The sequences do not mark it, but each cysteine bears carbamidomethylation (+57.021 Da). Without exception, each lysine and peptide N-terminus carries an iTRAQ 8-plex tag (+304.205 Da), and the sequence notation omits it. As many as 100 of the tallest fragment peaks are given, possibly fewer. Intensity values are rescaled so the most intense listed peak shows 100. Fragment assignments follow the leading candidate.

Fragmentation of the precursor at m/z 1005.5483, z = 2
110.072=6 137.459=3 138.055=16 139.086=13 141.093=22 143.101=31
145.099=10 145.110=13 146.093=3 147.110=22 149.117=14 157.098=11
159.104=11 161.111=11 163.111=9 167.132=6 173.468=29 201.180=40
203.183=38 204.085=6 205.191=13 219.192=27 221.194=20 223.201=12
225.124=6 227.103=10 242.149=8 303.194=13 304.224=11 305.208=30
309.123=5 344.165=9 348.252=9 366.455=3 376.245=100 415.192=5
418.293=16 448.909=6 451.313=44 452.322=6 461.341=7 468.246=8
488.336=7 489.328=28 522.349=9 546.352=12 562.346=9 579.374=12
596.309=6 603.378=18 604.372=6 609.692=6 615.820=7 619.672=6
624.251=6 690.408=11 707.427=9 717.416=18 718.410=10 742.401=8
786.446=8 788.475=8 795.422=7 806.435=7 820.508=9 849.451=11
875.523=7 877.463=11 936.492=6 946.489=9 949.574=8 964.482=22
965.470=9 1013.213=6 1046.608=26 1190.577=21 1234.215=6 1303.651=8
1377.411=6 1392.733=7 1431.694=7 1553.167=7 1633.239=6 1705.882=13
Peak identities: tag ion 305.208 | a1 348.252 | b1 376.245 | y1 451.313 | a2 461.341 | b2 489.328 | y2-NH3 562.346 | y2 579.374 | b3 603.378 | y3-NH3 690.408 | y3 707.427 | b4 717.416 | y4 820.508 | a5 849.451 | b5 877.463 | b6-H2O 946.489 | y5 949.574 | b6 964.482 | y6 1046.608 | b8 1190.577 | b9 1303.651 | b10 1431.694
Top candidate: ALNNCSPELQQK (0.99)
Formula: C71[13C]14H144N24[15N]2O27S
Calculated monoisotopic mass: 2009.0825 Da
Error: -0.2 ppm
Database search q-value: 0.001
Observed mass: 2009.082 Da
Order not fixed by the main ion series: none

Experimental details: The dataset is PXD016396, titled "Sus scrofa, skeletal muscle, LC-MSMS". In terms of species, the sample is from Sus scrofa domesticus. Weaned piglets were fed a control diet (1.31% lysine), a lysine-deficient diet (0.83%), or a lysine-deficient diet followed by rescue with the control level, to test whether satellite cells and the mTORC1 pathway mediate lysine-driven muscle growth. Longissimus dorsi muscle from day 28 was analysed by 8-plex iTRAQ proteomics, with the three diet groups multiplexed in each run. The sample: run type: fraction series; strain: Duroc x Landrace x Large White crossbred; material: longissimus dorsi skeletal muscle; multiplexed diets: control (1.31% lysine), lysine deficiency (0.83% lysine), lysine rescue, pooled reference; fraction: 12. Enzyme used for proteolysis: trypsin. Instrument: Orbitrap Fusion, HCD.